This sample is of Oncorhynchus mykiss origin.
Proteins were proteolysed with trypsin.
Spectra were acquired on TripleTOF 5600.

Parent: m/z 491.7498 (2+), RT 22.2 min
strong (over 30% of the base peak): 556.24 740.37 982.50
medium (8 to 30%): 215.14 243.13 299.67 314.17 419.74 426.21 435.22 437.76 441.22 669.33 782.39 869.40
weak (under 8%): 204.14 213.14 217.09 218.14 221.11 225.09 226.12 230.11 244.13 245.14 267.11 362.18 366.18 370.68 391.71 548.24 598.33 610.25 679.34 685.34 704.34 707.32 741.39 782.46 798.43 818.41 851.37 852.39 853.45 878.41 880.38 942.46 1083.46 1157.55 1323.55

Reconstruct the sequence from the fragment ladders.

The precursor ion (m/z 491.7498, charge 2+) has a neutral mass of 981.485 Da.

y series | from C-terminus | start H2O + H+ (19.018):
y? 441.22: +422.20 = a gap, not read here
y? 556.24: +115.02 = D
y? 669.33: +113.09 = L/I
y? 740.37: +71.04 = A
y? 869.40: +129.03 = E
The gap from the last y ion to the whole peptide (MH+) is 113.09, which corresponds to L/I

Beginning at a proton (1.007), read the b ions from the N-terminus:
b2 243.13: +242.12 = maybe E + L/I, or K + N; order not shown
b3 314.17: +71.04 = A
b? 679.34: +365.17 = a gap, not read here
From the end of the b ladder to the whole peptide (MH+, less water): 285.14 = maybe E + R, or V + W; order not shown

Across the two ladders, b 679.34 to the complement of y 441.22: 137.06 = H

Partial sequence: LEALDH(285.14 Da). Any L could be I.

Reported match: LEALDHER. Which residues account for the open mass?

285.14 = ER (calculated 285.144)
Whole peptide: calculated 981.488 Da, measured 981.485.

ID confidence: near certain
Annotation:
215.14 a2
243.13 b2
314.17 b3
370.68 y6 2+
426.21 y7-H2O 2+
435.22 y7 2+
441.22 y3
556.24 y4
669.33 y5
679.34 b6
740.37 y6
852.39 y7-NH3
869.40 y7